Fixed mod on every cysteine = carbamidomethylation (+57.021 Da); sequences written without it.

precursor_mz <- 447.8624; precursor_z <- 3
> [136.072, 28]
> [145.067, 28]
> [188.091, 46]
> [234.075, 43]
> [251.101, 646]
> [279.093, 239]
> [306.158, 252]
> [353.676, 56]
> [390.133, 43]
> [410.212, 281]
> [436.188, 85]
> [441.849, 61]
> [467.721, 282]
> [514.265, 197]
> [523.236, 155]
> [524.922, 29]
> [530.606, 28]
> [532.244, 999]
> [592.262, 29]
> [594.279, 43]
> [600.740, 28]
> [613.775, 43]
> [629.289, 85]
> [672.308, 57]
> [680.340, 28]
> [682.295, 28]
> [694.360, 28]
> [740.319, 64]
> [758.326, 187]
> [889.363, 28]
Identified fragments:
Y immonium	136.072
y2-17(2+)	145.067
a2	251.101
b2	279.093
y2	306.158
b3-18	390.133
y6(2+)	410.212
precursor-18(3+)	441.849
y7(2+)	467.721
y8-18(2+)	523.236
y8(2+)	532.244
y9(2+)	613.775
Interpretation: DYEDLREDMR, probability 0.99
Mods: none; Theoretical neutral mass: 1340.5667 Da; Share of listed intensity explained: 74%; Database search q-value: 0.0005; From protein: Laminin subunit gamma-1 (Lamc1, P02468)

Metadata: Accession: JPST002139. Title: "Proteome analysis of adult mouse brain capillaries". The sample is from Mus musculus. Protease used: trypsin. Source instrument: TripleTOF 5600.